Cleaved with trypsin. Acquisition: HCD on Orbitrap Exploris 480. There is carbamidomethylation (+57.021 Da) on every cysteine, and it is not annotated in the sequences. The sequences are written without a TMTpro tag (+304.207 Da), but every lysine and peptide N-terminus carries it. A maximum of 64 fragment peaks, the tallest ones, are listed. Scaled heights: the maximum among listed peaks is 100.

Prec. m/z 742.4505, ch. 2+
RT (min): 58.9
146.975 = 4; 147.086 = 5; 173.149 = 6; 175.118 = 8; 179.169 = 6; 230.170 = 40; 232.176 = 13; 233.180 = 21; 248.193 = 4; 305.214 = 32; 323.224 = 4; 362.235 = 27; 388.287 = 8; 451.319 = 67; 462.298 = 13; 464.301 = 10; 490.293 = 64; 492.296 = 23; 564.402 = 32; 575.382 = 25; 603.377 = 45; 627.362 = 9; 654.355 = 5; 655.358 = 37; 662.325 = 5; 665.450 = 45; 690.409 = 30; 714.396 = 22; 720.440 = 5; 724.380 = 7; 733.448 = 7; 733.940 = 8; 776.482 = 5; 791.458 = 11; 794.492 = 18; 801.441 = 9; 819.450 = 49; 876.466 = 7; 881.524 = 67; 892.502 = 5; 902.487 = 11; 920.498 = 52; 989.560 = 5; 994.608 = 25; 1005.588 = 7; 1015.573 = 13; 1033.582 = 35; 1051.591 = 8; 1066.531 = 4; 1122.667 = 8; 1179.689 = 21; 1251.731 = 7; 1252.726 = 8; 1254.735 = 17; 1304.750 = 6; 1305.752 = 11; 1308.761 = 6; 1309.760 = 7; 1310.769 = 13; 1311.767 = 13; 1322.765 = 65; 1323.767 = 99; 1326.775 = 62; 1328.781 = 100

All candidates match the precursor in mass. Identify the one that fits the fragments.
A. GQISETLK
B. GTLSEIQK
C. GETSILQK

A, namely GQISETLK.

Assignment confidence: confident, 99%
Peak annotations: 451.319: y1, 564.402: y2, 665.450: y3, 794.492: y4, 881.524: y5, 994.608: y6, 1122.667: y7, 362.235: b1, 490.293: b2, 603.377: b3, 690.409: b4, 819.450: b5, 920.498: b6, 1033.582: b7, 776.482: y4-H2O, 801.441: b5-H2O, 902.487: b6-H2O, 1015.573: b7-H2O, 462.298: a2, 575.382: a3, 791.458: a5, 892.502: a6, 1005.588: a7, 733.448: prec-H2O++, 733.940: prec-NH3++, 305.214: whole tag